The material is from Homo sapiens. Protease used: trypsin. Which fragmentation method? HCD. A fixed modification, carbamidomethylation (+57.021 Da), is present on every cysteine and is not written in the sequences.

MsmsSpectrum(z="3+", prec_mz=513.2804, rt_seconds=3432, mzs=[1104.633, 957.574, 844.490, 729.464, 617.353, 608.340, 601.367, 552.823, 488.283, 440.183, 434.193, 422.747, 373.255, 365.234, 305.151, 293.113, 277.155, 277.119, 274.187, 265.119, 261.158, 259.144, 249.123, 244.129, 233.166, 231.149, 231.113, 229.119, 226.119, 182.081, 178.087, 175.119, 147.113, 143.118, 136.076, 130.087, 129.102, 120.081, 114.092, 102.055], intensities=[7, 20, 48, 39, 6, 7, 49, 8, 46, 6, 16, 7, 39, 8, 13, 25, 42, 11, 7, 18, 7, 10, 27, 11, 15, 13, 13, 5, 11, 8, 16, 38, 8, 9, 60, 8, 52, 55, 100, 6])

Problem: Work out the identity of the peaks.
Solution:
102.055  imm. E
114.092  a1
120.081  imm. F
136.076  imm. Y
175.119  y1
229.119  internal LD
233.166  internal FL-CO
244.129  internal DK
249.123  internal EF-CO
261.158  internal FL
265.119  internal YE-CO
274.187  y2
277.119  internal EF
277.155  a2
293.113  internal YE
305.151  b2
365.234  y6²⁺
373.255  y3
422.747  y7²⁺
434.193  b3
440.183  internal YEF
488.283  y4
552.823  y9²⁺
601.367  y5
608.340  y10-H2O²⁺
617.353  y10²⁺
729.464  y6
844.490  y7
957.574  y8
1104.633  y9

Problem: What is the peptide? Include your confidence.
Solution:
1) (+42.01)-VYEFLDKLDVVR (99%)

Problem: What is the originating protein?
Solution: 26S proteasome non-ATPase regulatory subunit 3 (PSMD3, O43242), residues 217 to 228.

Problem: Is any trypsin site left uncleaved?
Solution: No cut occurred after K7, so the count is 1.